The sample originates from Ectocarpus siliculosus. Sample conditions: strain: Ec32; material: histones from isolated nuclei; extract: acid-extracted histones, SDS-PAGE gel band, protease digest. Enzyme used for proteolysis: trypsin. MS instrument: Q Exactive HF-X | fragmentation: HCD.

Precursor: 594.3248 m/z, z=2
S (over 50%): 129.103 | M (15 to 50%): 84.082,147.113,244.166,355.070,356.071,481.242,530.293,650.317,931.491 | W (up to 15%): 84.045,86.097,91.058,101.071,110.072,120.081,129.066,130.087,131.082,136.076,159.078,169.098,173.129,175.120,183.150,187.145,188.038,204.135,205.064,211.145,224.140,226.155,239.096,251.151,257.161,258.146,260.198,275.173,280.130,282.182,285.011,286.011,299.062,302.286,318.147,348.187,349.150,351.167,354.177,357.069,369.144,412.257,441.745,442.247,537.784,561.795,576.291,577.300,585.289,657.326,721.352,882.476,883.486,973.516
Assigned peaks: 147.113 y1, 275.173 y2, 650.317 y5, 721.352 y6, 931.491 y8, 530.293 y9^2, 129.066 b2, 257.161 b3, 129.103 y1-H2O, 130.087 y1-NH3, 258.146 y2-NH3, 101.071 a2, 282.182 int PIA, 657.326 int PIAPYD, 84.045 imm Q-NH3, 84.082 imm K-NH3, 86.097 imm L/I, 136.076 imm Y
Proposed sequence: GAKPIAPYDQK - confident, 99%
Calculated mass: 1186.6346 Da
Intensity explained: 45%
Backbone bonds with an ion: 6 of 10
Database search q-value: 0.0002
Source protein: Endo-1,3-beta-glucanase C-terminal, family GH16 (Esi_0263_0034, D7FU26)
Residues: 80-90
Observed mass: 1186.635 Da
Order not fixed by the main ion series: G1-A2, P4-I5, P7-D9